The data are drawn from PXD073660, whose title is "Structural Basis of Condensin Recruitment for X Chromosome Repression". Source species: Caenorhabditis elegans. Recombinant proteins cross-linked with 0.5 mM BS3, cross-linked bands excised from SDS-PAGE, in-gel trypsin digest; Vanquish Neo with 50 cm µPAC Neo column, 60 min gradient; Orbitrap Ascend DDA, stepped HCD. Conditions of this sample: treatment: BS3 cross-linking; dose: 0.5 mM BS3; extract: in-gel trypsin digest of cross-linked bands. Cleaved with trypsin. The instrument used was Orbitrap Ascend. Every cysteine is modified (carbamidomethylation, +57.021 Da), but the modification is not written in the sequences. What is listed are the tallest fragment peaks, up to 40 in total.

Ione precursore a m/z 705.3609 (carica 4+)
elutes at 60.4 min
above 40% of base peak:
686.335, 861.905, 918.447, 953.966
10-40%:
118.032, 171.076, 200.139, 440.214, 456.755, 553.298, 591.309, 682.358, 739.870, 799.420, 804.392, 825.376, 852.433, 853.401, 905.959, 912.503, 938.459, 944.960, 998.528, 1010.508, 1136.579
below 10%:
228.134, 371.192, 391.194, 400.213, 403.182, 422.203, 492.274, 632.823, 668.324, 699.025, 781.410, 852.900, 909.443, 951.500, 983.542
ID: (ac)-AGLSSIDLLALDEDVQGQVSESHKHK
Posterior probability: 70%
Not ruled out: none of these - 30%
Explained peaks: 171.076 b2; 200.139 internal VQ-CO; 228.134 internal VQ; 371.192 b4; 403.182 internal SSID; 440.214 b5-H2O; 553.298 b6-H2O; 632.823 y11 2+; 668.324 b7-H2O; 682.358 y12 2+; 686.335 b7; 739.870 y13 2+; 781.410 b8-H2O; 799.420 b8; 804.392 y14 2+; 852.433 y7; 852.900 y15-H2O 2+; 853.401 y15-H2O 2+ 13C; 861.905 y15 2+; 909.443 y16-H2O 2+; 912.503 b9; 918.447 y16 2+; 944.960 y17-H2O 2+; 951.500 y8; 953.966 y17 2+; 983.542 b10; 1010.508 y18 2+; 1136.579 y10